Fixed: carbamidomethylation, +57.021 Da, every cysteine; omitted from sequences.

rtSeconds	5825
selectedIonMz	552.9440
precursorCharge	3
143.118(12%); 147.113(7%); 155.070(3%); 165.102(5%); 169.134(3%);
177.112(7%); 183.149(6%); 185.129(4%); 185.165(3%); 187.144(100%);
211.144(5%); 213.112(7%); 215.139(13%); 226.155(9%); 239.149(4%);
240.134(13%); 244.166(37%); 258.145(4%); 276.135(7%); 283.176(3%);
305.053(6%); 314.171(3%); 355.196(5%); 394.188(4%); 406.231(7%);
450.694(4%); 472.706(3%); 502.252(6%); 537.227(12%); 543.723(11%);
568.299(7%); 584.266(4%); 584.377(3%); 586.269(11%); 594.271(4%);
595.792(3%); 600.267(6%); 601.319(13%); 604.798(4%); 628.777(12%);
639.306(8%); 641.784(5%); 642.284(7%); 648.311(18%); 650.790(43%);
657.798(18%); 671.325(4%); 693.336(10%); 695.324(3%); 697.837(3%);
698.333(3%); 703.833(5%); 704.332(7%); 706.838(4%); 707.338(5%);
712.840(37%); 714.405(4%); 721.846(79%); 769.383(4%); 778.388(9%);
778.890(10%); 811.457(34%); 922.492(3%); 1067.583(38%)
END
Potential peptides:
1. TLFSSQIEELNLPK with a calcium ion in place of two protons (+37.947 Da); the site is not settled - probable, 90%
From protein: Serine (or cysteine) peptidase inhibitor, clade A, member 3K (Serpina3k, A0A0R4J0I1) | Residues: 301-314 | Observed mass: 1655.810 Da
Marked peaks:
m/z 147.113: y1 +K
m/z 244.166: y2 +P
m/z 584.377: y5 +LNL
m/z 604.798: y10(2+)
m/z 648.311: y11(2+) +S
m/z 721.846: y12(2+) +F
m/z 778.388: y13(2+) +L
m/z 215.139: b2 +TL
m/z 226.155: y2-18
m/z 595.792: y10-18(2+)
m/z 639.306: y11-18(2+)
m/z 712.840: y12-18(2+)
m/z 769.383: y13-18(2+)
m/z 187.144: a2
m/z 183.149: int. LP-28
m/z 211.144: int. LP
m/z 778.890: y13(2+)+i

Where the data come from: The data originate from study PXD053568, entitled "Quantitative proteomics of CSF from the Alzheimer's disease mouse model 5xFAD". The sample originates from Mus musculus. The study tests how amyloid pathology in the 5xFAD Alzheimer's disease mouse model changes the cerebrospinal fluid proteome, using an improved CSF collection method. CSF from 7-month-old 5xFAD mice and wild-type littermates (n = 5 each) was analysed by label-free LC-MS/MS with both data-dependent and data-independent acquisition. The sample: material: cerebrospinal fluid. The digestion used trypsin. Instrument: Q Exactive HF (fragmentation by HCD).